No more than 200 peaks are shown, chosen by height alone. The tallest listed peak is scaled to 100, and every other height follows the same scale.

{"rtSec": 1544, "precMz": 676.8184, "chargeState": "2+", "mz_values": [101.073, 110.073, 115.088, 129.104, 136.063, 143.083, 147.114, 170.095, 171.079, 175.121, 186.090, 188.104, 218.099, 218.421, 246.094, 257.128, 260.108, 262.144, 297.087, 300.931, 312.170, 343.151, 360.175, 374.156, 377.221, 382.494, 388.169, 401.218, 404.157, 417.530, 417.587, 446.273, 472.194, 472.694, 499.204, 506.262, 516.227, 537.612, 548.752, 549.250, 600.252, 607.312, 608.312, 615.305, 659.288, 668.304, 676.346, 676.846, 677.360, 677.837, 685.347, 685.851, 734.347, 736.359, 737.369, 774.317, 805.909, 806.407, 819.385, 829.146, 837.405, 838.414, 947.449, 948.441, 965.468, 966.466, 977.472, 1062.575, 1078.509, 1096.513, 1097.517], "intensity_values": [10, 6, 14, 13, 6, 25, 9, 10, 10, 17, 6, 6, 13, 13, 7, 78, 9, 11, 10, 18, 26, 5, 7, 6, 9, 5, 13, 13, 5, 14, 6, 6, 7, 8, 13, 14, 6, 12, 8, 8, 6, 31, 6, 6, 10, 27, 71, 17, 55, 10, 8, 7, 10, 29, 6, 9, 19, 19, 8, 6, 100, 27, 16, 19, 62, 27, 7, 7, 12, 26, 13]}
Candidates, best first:
1. AANMQTETETTR - confident
Elemental formula: C52H89N17O23S
Precursor error: +13.6 ppm
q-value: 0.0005
Observed mass: 1351.622 Da
Termini: one end was not made by the enzyme
Residues the ladder does not order: none
Marked peaks: immonium Q at 101.073; a2 at 115.088; b2 at 143.083; y1 at 175.121; internal-AN at 186.090; internal-NM-CO at 218.099; internal-NM at 246.094; b3 at 257.128; internal-MQ at 260.108; y6-NH3(2+) at 360.175; internal-NMQ at 374.156; y3 at 377.221; b4 at 388.169; b5-NH3 at 499.204; y4 at 506.262; b5 at 516.227; y9(2+) at 548.752; y9(2+) isotope at 549.250; b6-NH3 at 600.252; y5 at 607.312; y5 isotope at 608.312; prec-NH3(2+) at 668.304; y6 at 736.359; y6 isotope at 737.369; y7-H2O at 819.385; y7 at 837.405; y7 isotope at 838.414; y8-H2O at 947.449; y8-NH3 at 948.441; y8 at 965.468; y8 isotope at 966.466; y9-H2O at 1078.509; y9 at 1096.513; y9 isotope at 1097.517

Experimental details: Conditions of this sample: material: bacterial cells; medium: meat simulation medium; time: exponential growth phase. The proteins underwent trypsin digestion. Instrument = Q Exactive HF-X; fragmentation = HCD.